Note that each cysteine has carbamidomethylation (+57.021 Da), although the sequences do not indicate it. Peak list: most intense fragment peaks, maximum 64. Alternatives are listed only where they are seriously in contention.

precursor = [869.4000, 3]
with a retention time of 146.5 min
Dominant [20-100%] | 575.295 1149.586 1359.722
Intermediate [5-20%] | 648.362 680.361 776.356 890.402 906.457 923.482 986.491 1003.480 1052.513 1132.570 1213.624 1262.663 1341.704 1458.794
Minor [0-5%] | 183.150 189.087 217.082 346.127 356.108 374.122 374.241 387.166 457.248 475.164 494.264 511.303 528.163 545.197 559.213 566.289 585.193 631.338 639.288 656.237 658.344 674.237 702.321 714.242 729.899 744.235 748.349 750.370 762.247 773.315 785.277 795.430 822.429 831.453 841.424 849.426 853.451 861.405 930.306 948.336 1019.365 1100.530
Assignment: TDEEDGDWAEVPIPEQFHHNIK, 0.99
Formula: C115H164N30O40 | Precursor error: +2.3 ppm | Intensity explained: 79% | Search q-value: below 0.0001 | Order not fixed by the main ion series: T1-D2, D5-D7, P14-E15, N20-K22
Fragment matches: y3 (374.241); y4 (511.303); y5 (648.362); y6 (795.430); y7 (923.482); y9 (1149.586); y9 2+ (575.295); y10 (1262.663); y11 (1359.722); y11 2+ (680.361); y12 (1458.794); y12 2+ (729.899); b2 (217.082); b3 (346.127); b4 (475.164); b7 (762.247); b8 (948.336); b9 (1019.365); y5-NH3 (631.338); y7-NH3 (906.457); y9-NH3 (1132.570); y9-H2O 2+ (566.289); y11-H2O (1341.704); b7-H2O (744.235); b8-H2O (930.306); a2 (189.087); int(DEE-H2O) (356.108); int(DEE) (374.122); int(WAE) (387.166); int(PEQFH) (639.288); int(PEQFHH) (776.356)

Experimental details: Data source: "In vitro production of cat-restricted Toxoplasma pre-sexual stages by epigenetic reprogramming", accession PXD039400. The study covers Homo sapiens and Toxoplasma gondii RH. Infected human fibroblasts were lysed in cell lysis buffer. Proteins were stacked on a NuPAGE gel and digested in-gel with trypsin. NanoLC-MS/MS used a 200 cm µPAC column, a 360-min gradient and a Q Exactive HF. The sample: strain: RH AP2XII-1 mAID / AP2XI-2 mAID; material: infected human foreskin fibroblast cells; genotype: AP2XII-1 and AP2XI-2 conditional double knockdown (auxin-inducible degron); treatment: indole-3-acetic acid (AP2 depletion); time: 48 h; medium: DMEM with 10% fetal bovine serum. Proteolytic enzyme: trypsin. Instrument of acquisition: Q Exactive HF.